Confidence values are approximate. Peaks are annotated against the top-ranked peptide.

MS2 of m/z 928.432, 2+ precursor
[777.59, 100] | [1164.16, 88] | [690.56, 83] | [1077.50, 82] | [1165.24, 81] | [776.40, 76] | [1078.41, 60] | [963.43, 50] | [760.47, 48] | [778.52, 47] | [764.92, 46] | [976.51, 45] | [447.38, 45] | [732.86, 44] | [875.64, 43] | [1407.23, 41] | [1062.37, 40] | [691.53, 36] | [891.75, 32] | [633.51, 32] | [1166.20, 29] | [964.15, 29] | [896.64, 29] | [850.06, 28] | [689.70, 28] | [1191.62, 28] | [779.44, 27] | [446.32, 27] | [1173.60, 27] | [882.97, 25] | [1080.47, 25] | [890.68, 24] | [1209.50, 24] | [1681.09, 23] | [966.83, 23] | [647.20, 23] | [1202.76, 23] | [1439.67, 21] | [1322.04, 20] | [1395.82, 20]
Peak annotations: y4 at 446.32 | b6-H2O at 647.20 | y7 at 776.40 | y8 at 875.64 | b9-H2O at 963.43 | y9 at 976.51 | y10 at 1077.50 | y10 isotope at 1078.41 | b10 at 1080.47 | y11-H2O at 1173.60 | y11 at 1191.62 | y13 at 1439.67
Hits:
#1 N[Deamidated]SVDTFNTTVTNDLGEK | 95%
Mods: deamidation on N1 | Molecular formula: C77H122N20O33 | Calculated mass: 1854.8483 Da | Intensity explained: 31% | Bonds covered: 7 of 16 | From protein: Methyl-accepting chemotaxis protein McpB (mcpB, P39215) | Residues: 54-70 | Taxon: Bacillus subtilis | Neutral mass: 1854.849 Da | Order taken from the database: N1-D4, T5-F6, T11-D13, L14-K17

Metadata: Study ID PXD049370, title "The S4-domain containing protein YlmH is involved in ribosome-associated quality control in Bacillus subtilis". The origin of the sample is Bacillus subtilis subsp. subtilis str. 168. Sample details: strain: 168; material: cells; medium: LB; extract: anti-FLAG affinity pull-down, in-gel tryptic digest. Protease used: trypsin. Note that the instrument was Q Exactive Plus. Low-resolution MS/MS; allow 0.5 m/z on fragment masses.